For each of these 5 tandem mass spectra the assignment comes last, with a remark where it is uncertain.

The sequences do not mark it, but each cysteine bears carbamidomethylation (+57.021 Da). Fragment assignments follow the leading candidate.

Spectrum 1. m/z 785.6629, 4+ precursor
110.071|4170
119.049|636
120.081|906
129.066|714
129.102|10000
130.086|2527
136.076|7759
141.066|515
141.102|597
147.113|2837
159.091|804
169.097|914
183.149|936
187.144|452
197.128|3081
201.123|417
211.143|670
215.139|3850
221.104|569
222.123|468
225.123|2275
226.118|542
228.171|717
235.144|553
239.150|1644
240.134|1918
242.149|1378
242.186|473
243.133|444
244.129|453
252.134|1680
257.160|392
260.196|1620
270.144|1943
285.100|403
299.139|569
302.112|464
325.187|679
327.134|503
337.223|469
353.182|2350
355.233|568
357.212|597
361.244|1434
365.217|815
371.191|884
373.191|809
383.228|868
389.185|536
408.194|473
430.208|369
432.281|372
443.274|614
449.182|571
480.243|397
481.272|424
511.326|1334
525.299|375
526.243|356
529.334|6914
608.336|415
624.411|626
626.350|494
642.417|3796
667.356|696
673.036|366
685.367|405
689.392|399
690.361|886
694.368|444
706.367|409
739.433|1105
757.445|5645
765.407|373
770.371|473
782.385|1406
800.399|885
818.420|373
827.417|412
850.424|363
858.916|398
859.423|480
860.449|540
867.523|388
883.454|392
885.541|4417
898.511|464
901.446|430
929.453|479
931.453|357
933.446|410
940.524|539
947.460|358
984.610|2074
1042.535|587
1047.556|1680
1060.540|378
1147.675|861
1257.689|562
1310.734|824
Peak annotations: 147.113 (y1 +K) | 260.196 (y2 +L) | 361.244 (y3 +T) | 432.281 (y4 +A) | 529.334 (y5 +P) | 642.417 (y6 +I) | 757.445 (y7 +D) | 885.541 (y8 +K) | 443.274 (y8++) | 984.610 (y9 +V) | 1147.675 (y10 +Y) | 383.228 (y10+++) | 1310.734 (y11 +Y) | 898.511 (y15++) | 243.133 (b2 +EL) | 371.191 (b3 +Q) | 685.367 (b5 +KW) | 800.399 (b6 +D) | 947.460 (b7 +F) | 1060.540 (b8 +I) | 858.916 (b13++) | 129.102 (y1-H2O) | 130.086 (y1-NH3) | 242.186 (y2-H2O) | 511.326 (y5-H2O) | 624.411 (y6-H2O) | 739.433 (y7-H2O) | 867.523 (y8-H2O) | 225.123 (b2-H2O) | 353.182 (b3-H2O) | 481.272 (b4-H2O) | 667.356 (b5-H2O) | 782.385 (b6-H2O) | 929.453 (b7-H2O) | 1042.535 (b8-H2O) | 215.139 (a2) | 141.102 (internal PA-CO) | 169.097 (internal PA) | 183.149 (internal IP-CO) | 211.143 (internal IP) | 228.171 (internal VK) | 242.149 (internal LQ) | 244.129 (internal KD) | 252.134 (internal PAT-H2O) | 257.160 (internal QK) | 270.144 (internal PAT) | 285.100 (internal HM(+15.99)) | 299.139 (internal YY-CO) | 302.112 (internal WD) | 327.134 (internal YY) | 357.212 (internal KDI) | 373.191 (internal IQM) | 389.185 (internal M(+15.99)IQ) | 408.194 (internal MLY) | 430.208 (internal KWD) | 449.182 (internal WDF) | 526.243 (internal HM(+15.99)IQ) | 110.071 (imm H) | 120.081 (imm F) | 136.076 (imm Y) | 159.091 (imm W) | 859.423 (b13++ M+1)
Sequence: ELQKWDFIHM(+15.99)IQMLYYVKDIPATLK
Confidence: 70%
Close rivals: ELQKWDFIHMIQM(+15.99)LYYVKDIPATLK - 30%
Neutral mass: 3138.622 Da

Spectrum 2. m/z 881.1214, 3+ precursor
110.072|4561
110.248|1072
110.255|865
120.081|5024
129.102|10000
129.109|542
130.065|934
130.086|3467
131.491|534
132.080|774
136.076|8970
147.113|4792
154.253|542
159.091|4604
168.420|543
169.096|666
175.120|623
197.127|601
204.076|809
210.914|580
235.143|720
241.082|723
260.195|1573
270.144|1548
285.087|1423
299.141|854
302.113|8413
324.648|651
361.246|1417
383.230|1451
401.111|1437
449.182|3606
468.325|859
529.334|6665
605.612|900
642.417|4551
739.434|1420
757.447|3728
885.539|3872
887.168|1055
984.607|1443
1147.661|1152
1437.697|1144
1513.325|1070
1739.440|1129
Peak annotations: 147.113 (y1 +K) | 260.195 (y2 +L) | 361.246 (y3 +T) | 529.334 (y5 +PA) | 642.417 (y6 +I) | 757.447 (y7 +D) | 885.539 (y8 +K) | 984.607 (y9 +V) | 1147.661 (y10 +Y) | 302.113 (b2 +WD) | 449.182 (b3 +F) | 129.102 (y1-H2O) | 130.086 (y1-NH3) | 739.434 (y7-H2O) | 169.096 (internal PA) | 270.144 (internal PAT) | 383.230 (internal IPAT) | 110.072 (imm H) | 120.081 (imm F) | 136.076 (imm Y) | 159.091 (imm W)
Sequence: WDFIHMIQM(+15.99)LYYVKDIPATLK
Confidence: 60%
Close rivals: WDFIHM(+15.99)IQMLYYVKDIPATLK - 40%
Neutral mass: 2640.342 Da

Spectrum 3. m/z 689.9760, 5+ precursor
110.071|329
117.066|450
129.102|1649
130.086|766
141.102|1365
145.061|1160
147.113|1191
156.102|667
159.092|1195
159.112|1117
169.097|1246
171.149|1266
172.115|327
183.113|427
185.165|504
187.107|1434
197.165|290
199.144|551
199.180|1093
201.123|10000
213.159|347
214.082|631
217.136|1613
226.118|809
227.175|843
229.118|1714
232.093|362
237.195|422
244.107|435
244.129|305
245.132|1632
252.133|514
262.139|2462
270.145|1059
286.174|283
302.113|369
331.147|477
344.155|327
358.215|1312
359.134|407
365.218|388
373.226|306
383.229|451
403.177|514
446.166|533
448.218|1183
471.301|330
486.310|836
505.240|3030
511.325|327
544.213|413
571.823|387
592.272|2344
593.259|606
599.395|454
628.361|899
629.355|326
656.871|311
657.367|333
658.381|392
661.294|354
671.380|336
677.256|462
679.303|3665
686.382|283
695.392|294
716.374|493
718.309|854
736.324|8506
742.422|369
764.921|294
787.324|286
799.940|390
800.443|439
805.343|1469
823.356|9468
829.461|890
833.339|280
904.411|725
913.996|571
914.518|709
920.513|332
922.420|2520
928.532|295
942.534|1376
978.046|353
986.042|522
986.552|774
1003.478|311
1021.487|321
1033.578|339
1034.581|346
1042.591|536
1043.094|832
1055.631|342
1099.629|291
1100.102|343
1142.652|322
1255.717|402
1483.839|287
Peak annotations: 147.113 (y1 +K) | 262.139 (y2 +D) | 448.218 (y3 +W) | 505.240 (y4 +G) | 592.272 (y5 +S) | 679.303 (y6 +S) | 736.324 (y7 +G) | 823.356 (y8 +S) | 922.420 (y9 +V) | 1021.487 (y10 +V) | 229.118 (b2 +DI) | 1033.578 (b9) | 1483.839 (b13) | 742.422 (b13++) | 913.996 (b17++) | 978.046 (b18++ +K) | 1100.102 (b20++ +ML) | 129.102 (y1-H2O) | 130.086 (y1-NH3) | 244.129 (y2-H2O) | 661.294 (y6-H2O) | 331.147 (y6-H2O++) | 718.309 (y7-H2O) | 805.343 (y8-H2O) | 403.177 (y8-H2O++) | 904.411 (y9-H2O) | 1003.478 (y10-H2O) | 201.123 (a2) | 117.066 (internal SG-CO) | 141.102 (internal PA-CO) | 145.061 (internal SG) | 159.112 (internal VS-CO) | 169.097 (internal PA) | 171.149 (internal VV-CO) | 185.165 (internal IV-CO) | 187.107 (internal VS) | 199.144 (internal VV) | 199.180 (internal LL-CO) | 213.159 (internal IV) | 214.082 (internal SGS-H2O) | 217.136 (internal ML-CO) | 227.175 (internal LL) | 232.093 (internal SGS) | 244.107 (internal GW) | 245.132 (internal ML) | 252.133 (internal PAT-H2O) | 270.145 (internal PAT) | 286.174 (internal ATL) | 302.113 (internal WD) | 344.155 (internal GTNA) | 358.215 (internal MLI) | 359.134 (internal GWD) | 373.226 (internal KML) | 383.229 (internal IPAT) | 446.166 (internal SGWD) | 471.301 (internal MLII) | 486.310 (internal KMLI) | 511.325 (internal PATLK) | 110.071 (imm H) | 159.092 (imm W) | 1034.581 (b9 M+1)
Sequence: DIPATLKFFHSLLGTNAKMLIIVVSGSSGWDK
Confidence: 99%
Modifications: none | Calculated monoisotopic mass: 3444.8479 Da | Precursor error: -1.3 ppm | Bonds covered: 16 of 31 | Neutral mass: 3444.844 Da

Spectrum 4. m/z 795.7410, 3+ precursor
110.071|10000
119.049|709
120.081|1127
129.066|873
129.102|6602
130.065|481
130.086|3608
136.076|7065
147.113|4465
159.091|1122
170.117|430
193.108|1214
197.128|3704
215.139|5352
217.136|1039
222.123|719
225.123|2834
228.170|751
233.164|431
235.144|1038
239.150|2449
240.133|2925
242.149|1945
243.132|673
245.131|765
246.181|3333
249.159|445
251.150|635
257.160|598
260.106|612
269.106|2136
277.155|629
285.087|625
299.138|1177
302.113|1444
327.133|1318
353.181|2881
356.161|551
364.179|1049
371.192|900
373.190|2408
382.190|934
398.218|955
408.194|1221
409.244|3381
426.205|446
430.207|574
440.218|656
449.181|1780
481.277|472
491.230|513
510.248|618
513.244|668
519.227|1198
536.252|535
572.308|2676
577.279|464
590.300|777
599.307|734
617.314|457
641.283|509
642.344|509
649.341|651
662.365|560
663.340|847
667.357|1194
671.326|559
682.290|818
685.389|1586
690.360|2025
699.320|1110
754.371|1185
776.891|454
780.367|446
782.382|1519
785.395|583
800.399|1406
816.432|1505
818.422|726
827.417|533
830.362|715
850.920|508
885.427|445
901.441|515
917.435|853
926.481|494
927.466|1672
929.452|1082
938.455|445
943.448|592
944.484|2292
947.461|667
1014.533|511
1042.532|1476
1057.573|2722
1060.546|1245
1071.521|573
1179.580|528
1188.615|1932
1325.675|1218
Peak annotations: 147.113 (y1 +K) | 246.181 (y2 +V) | 409.244 (y3 +Y) | 572.308 (y4 +Y) | 685.389 (y5 +L) | 816.432 (y6 +M) | 944.484 (y7 +Q) | 1057.573 (y8 +I) | 1188.615 (y9 +M) | 1325.675 (y10 +H) | 663.340 (y10++) | 243.132 (b2 +EL) | 371.192 (b3 +Q) | 800.399 (b6 +KWD) | 947.461 (b7 +F) | 1060.546 (b8 +I) | 599.307 (b9++ +H) | 785.395 (b12++ +MIQ) | 850.920 (b13++ +M) | 129.102 (y1-H2O) | 130.086 (y1-NH3) | 228.170 (y2-H2O) | 927.466 (y7-NH3) | 225.123 (b2-H2O) | 353.181 (b3-H2O) | 481.277 (b4-H2O) | 667.357 (b5-H2O) | 782.382 (b6-H2O) | 929.452 (b7-H2O) | 1042.532 (b8-H2O) | 590.300 (b9-H2O++) | 776.891 (b12-NH3++) | 215.139 (a2) | 217.136 (internal MI-CO) | 242.149 (internal LQ) | 245.131 (internal MI) | 249.159 (internal LY-CO) | 251.150 (internal IH) | 257.160 (internal QK) | 260.106 (internal QM) | 269.106 (internal HM) | 277.155 (internal LY) | 299.138 (internal YY-CO) | 302.113 (internal WD) | 327.133 (internal YY) | 373.190 (internal MIQ) | 382.190 (internal IHM) | 398.218 (internal FIH) | 408.194 (internal MLY) | 426.205 (internal YYV) | 430.207 (internal KWD) | 440.218 (internal LYY) | 449.181 (internal WDF) | 510.248 (internal HMIQ) | 513.244 (internal DFIH) | 536.252 (internal QMLY) | 577.279 (internal KWDF) | 110.071 (imm H) | 120.081 (imm F) | 136.076 (imm Y) | 159.091 (imm W)
Sequence: ELQKWDFIHMIQMLYYVK
Confidence: 99%
Modifications: none | Calculated monoisotopic mass: 2384.2061 Da | Precursor error: -2.1 ppm | Bonds covered: 14 of 17 | Neutral mass: 2384.201 Da

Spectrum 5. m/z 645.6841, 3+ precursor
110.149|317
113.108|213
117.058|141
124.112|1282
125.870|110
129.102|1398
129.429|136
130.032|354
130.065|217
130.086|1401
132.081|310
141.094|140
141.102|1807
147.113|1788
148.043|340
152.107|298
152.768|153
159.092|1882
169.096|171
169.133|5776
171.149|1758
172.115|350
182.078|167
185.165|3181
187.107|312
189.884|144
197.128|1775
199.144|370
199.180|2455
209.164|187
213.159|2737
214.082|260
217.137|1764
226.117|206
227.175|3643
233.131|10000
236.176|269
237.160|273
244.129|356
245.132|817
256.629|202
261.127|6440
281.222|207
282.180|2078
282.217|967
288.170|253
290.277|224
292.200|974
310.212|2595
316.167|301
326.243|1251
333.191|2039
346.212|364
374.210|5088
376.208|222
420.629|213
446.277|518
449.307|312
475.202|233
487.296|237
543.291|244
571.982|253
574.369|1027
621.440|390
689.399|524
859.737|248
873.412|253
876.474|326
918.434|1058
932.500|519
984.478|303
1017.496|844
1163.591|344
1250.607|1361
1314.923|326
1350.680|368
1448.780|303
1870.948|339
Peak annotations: 147.113 (y1 +K) | 333.191 (y2 +W) | 446.277 (y3 +L) | 574.369 (y4 +K) | 689.399 (y5 +D) | 932.500 (y7 +GW) | 1163.591 (y10 +GSS) | 1250.607 (y11 +S) | 261.127 (b2 +M(+15.99)L) | 374.210 (b3 +I) | 487.296 (b4 +I) | 129.102 (y1-H2O) | 130.086 (y1-NH3) | 316.167 (y2-NH3) | 197.128 (b2-CH4SO) | 310.212 (b3-CH4SO) | 233.131 (a2) | 346.212 (a3) | 169.096 (internal VS-H2O) | 171.149 (internal VV-CO) | 185.165 (internal IV-CO) | 187.107 (internal VS) | 199.144 (internal VV) | 199.180 (internal LI-CO) | 213.159 (internal IV) | 227.175 (internal LI) | 244.129 (internal DK) | 326.243 (internal IIV) | 543.291 (internal WDKL) | 159.092 (imm W)
Sequence: M(+15.99)LIIVVSGSSGWDKLWK
Confidence: 99%
Modifications: oxidation on M1 | Calculated monoisotopic mass: 1934.0336 Da | Precursor error: -1.6 ppm | Bonds covered: 11 of 16 | Neutral mass: 1934.030 Da

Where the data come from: The sample is from Homo sapiens. Enzyme: trypsin. Acquired with HCD fragmentation.